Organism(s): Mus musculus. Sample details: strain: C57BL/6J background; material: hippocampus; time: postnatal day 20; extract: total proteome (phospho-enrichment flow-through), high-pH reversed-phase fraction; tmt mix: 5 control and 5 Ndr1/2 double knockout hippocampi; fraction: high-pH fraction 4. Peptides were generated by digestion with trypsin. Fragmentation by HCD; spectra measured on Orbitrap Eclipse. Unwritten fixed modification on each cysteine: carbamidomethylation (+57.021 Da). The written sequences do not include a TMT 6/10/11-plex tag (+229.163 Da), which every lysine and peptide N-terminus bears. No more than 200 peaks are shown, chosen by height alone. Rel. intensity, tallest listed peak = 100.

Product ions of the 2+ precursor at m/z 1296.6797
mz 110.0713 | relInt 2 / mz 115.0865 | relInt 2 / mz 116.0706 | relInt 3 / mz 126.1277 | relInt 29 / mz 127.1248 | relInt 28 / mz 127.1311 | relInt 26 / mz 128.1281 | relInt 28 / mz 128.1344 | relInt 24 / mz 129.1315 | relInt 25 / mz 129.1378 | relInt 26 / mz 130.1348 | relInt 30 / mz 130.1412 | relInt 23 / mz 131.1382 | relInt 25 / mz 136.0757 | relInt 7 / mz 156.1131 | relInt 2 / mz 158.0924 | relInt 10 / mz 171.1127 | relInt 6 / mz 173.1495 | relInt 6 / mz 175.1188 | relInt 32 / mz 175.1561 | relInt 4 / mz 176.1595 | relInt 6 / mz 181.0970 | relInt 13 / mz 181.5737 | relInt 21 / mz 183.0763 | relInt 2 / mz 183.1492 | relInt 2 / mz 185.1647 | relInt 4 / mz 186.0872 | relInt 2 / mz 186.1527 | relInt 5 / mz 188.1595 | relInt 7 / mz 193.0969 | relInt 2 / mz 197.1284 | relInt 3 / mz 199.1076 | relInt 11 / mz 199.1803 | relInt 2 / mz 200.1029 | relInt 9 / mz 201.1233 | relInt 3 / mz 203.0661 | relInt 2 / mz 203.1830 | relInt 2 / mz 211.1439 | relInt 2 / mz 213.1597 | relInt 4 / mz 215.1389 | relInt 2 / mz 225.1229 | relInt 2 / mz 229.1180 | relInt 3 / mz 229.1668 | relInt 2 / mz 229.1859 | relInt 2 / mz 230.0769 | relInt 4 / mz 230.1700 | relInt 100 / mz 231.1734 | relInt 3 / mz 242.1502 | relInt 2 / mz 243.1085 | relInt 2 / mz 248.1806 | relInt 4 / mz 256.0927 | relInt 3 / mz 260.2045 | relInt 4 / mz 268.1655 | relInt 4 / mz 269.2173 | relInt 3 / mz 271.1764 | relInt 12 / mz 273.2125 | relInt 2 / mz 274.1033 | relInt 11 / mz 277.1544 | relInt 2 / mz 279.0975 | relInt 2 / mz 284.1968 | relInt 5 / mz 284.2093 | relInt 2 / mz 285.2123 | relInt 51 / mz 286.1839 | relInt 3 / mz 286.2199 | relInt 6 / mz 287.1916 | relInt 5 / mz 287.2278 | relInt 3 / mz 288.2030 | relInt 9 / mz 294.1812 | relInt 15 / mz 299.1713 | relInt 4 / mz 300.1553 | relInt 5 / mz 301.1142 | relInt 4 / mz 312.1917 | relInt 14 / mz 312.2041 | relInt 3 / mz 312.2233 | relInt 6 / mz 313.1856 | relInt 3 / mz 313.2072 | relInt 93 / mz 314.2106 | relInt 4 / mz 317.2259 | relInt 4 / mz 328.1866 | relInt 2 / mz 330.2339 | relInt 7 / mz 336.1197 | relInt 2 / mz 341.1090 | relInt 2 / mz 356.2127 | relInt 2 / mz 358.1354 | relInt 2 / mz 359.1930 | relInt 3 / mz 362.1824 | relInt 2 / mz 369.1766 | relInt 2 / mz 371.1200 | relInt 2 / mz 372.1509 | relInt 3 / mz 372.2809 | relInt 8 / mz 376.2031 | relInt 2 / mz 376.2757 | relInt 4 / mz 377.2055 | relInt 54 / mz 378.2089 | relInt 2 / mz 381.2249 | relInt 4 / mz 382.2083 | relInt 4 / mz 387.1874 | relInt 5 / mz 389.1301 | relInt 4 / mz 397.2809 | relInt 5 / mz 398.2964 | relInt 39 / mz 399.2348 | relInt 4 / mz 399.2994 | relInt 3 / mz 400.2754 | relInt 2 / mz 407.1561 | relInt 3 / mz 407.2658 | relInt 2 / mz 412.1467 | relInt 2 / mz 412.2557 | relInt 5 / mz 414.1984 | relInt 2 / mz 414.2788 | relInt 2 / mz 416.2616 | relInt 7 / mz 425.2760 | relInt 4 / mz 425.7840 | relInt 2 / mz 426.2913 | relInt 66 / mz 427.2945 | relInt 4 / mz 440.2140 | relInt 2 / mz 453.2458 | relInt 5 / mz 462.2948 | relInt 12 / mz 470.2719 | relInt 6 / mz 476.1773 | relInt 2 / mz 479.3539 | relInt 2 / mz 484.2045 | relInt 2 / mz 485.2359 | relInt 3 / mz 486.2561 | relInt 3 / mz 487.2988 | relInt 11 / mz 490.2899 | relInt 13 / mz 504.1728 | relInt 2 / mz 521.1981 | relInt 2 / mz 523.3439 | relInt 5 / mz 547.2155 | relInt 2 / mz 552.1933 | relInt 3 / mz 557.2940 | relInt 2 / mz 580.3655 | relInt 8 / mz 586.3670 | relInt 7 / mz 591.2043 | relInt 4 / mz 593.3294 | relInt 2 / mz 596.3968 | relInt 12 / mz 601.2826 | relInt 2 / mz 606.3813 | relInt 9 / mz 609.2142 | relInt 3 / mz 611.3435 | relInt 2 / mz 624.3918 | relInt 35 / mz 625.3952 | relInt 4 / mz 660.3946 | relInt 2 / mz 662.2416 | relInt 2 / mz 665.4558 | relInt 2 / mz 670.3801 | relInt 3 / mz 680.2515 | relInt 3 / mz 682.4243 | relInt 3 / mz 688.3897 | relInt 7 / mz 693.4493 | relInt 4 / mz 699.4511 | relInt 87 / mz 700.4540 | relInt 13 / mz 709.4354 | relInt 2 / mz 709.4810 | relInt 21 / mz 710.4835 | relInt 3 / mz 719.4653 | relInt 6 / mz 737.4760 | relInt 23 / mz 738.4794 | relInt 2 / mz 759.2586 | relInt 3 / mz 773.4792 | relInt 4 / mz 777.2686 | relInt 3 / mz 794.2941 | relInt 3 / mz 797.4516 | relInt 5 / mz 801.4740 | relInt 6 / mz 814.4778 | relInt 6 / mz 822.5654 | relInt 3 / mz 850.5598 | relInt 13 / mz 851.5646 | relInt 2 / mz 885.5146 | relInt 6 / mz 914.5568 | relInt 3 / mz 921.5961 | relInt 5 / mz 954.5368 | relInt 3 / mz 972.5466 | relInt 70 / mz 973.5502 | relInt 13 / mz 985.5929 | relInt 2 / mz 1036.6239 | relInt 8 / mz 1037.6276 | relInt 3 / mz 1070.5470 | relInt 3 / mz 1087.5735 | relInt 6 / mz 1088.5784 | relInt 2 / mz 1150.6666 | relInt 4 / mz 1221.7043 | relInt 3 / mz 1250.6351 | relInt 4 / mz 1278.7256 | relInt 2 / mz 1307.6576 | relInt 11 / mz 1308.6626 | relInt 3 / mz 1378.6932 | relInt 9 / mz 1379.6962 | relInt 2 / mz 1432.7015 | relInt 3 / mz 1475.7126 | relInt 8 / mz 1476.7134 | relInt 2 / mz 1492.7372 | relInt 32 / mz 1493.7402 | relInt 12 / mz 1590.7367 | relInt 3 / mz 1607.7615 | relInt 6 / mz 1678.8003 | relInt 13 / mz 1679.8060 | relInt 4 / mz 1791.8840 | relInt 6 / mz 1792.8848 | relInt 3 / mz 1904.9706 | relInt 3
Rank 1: M(+15.99)LPTIIADNAGYDSADLVAQLR (confidence 0.99)
Modifications: oxidation on M1 | Elemental formula: C110[13C]4H187N28[15N]O37S | Error: -0.8 ppm | Backbone bonds with an ion: 20 of 21 | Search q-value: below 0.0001 | Protein: T-complex protein 1 subunit beta (Cct2, P80314) | Location: 445-466 | Species: Mus musculus | Precursor neutral mass: 2591.345 Da | Stretches of unproven order: P3-T4
Fragment annotation: tag reporter 126.1277; tag reporter 127.1248; tag reporter 127.1311; tag reporter 128.1281; tag reporter 128.1344; tag reporter 129.1315; tag reporter 129.1378; tag reporter 130.1348; tag reporter 130.1412; tag reporter 131.1382; immonium Y 136.0757; y(1)-NH3 158.0924; y(1) 175.1188; cleaved tag 230.1700; cleaved tag isotope 231.1734; internal-NAG 243.1085; internal-DSA-H2O 256.0927; y(2)-NH3 271.1764; internal-DSA 274.1033; internal-LVA 284.1968; y(2) 288.2030; internal-LPT-H2O 294.1812; internal-VAQ 299.1713; internal-IAD 300.1553; internal-ADN 301.1142; internal-LPT 312.1917; internal-AQL 313.1856; internal-DLV 328.1866; internal-GYD 336.1197; internal-DNAG 358.1354; internal-ADNA 372.1509; b(1) 377.2055; b(1) isotope 378.2089; internal-SADL 387.1874; internal-DSAD 389.1301; y(3)-NH3 399.2348; internal-AGYD 407.1561; internal-LVAQ 412.2557; internal-IADN 414.1984; y(3) 416.2616; internal-LPTI 425.2760; b(2)-CH4SO 426.2913; b(2)-CH4SO isotope 427.2945; a(2) 462.2948; y(4)-NH3 470.2719; y(4) 487.2988; b(2) 490.2899; b(3)-CH4SO 523.3439; y(5) 586.3670; internal-PTIIAD 611.3435; b(4)-CH4SO 624.3918; b(4)-CH4SO isotope 625.3952; a(4) 660.3946; b(4)-H2O 670.3801; y(6)-NH3 682.4243; b(4) 688.3897; y(6) 699.4511; y(6) isotope 700.4540; b(5)-CH4SO 737.4760; b(5)-CH4SO isotope 738.4794; a(5) 773.4792; y(7)-NH3 797.4516; b(5) 801.4740; y(7) 814.4778; b(6)-CH4SO 850.5598; b(6)-CH4SO isotope 851.5646; y(8) 885.5146; b(6) 914.5568; b(7)-CH4SO 921.5961; y(9)-H2O 954.5368; y(9) 972.5466; y(9) isotope 973.5502; b(7) 985.5929; b(8)-CH4SO 1036.6239; b(8)-CH4SO isotope 1037.6276; y(10)-NH3 1070.5470; y(10) 1087.5735; y(10) isotope 1088.5784; b(9)-CH4SO 1150.6666; b(10)-CH4SO 1221.7043; y(11) 1250.6351; b(11)-CH4SO 1278.7256; y(12) 1307.6576; y(12) isotope 1308.6626; y(13) 1378.6932; y(13) isotope 1379.6962; y(14)-NH3 1475.7126; y(14)-NH3 isotope 1476.7134; y(14) 1492.7372; y(14) isotope 1493.7402; y(15)-NH3 1590.7367; y(15) 1607.7615; y(16) 1678.8003; y(16) isotope 1679.8060; y(17) 1791.8840; y(17) isotope 1792.8848; y(18) 1904.9706